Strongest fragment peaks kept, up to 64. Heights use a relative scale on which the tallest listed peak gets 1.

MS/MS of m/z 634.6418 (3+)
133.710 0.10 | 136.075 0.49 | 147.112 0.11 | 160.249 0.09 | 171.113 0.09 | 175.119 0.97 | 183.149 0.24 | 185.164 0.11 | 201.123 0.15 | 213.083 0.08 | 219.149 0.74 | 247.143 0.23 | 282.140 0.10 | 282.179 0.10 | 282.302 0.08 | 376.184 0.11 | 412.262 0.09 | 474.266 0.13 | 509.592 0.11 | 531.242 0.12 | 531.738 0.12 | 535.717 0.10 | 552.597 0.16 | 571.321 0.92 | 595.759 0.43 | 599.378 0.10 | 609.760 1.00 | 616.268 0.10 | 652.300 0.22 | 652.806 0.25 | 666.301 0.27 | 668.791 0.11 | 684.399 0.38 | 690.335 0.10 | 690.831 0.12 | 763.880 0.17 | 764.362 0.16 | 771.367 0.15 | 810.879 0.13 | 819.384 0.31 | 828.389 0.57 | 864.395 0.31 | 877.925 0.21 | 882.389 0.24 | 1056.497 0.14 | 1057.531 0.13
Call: FVEFFGPGVAELPLADR, carrying a calcium ion in place of two protons (+37.947 Da) at an undetermined site
ID confidence: very likely
Protein's organism: Bacillus atrophaeus
Measured neutral mass: 1900.904 Da
Explained peaks: {"y(1)": 175.119, "y(4)": 474.266, "y(5)": 571.321, "y(6)": 684.399, "y(13)++": 690.335, "y(14)++": 763.880, "y(15)++": 828.389, "y(15)+++": 552.597, "y(16)++": 877.925, "b(2)": 247.143, "b(3)": 376.184, "y(10)-NH3++": 531.242, "y(15)-H2O++": 819.384, "a(2)": 219.149, "VA internal": 171.113, "PLA internal": 282.179, "y(13)++ M+1": 690.831}

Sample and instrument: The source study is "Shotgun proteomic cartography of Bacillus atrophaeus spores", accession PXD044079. Taxon: Bacillus atrophaeus ATCC 9372. Recorded for this sample: strain: ATCC 9372; material: spores; extract: SDS-PAGE single band, trypsin digest. Enzyme: trypsin. The instrument in this experiment was Q Exactive HF.